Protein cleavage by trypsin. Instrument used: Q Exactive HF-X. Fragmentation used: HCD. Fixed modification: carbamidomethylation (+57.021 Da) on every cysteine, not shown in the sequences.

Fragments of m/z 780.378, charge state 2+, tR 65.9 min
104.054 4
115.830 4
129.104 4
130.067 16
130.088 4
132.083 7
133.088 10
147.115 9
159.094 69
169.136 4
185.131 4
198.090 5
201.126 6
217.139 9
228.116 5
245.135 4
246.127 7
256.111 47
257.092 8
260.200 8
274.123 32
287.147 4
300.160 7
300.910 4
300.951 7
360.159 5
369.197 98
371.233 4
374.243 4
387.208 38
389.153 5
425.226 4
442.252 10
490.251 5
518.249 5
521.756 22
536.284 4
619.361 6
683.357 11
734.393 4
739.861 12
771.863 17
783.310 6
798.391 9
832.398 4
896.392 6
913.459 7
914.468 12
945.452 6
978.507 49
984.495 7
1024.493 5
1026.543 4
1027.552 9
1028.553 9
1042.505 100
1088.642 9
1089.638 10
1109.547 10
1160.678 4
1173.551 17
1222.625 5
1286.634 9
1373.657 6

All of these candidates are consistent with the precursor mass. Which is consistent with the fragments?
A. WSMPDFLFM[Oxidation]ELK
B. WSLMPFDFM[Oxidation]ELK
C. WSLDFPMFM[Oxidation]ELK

The answer is B, WSLMPFDFM[Oxidation]ELK. Compare the matched b and y ions: 7 for A, 13 for B and 9 for C.

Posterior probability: 99%
Matched peaks:
y1 147.115
y2 260.200
y4 536.284
y5 683.357
y7 945.452
y8 1042.505
y8++ 521.756
y9 1173.551
y10 1286.634
y11 1373.657
b2 274.123
b3 387.208
b4 518.249
y1-H2O 129.104
y1-NH3 130.088
y3-H2O 371.233
y8-CH4SO 978.507
y8-H2O 1024.493
y9-CH4SO 1109.547
b2-H2O 256.111
b3-H2O 369.197
a2 246.127
precursor-NH3++ 771.863
int(SL) 201.126
int(LM-CO) 217.139
int(LM) 245.135
int(PFD) 360.159
int(PFDFM[Oxidation]E) 783.310
immonium M 104.054
immonium W 159.094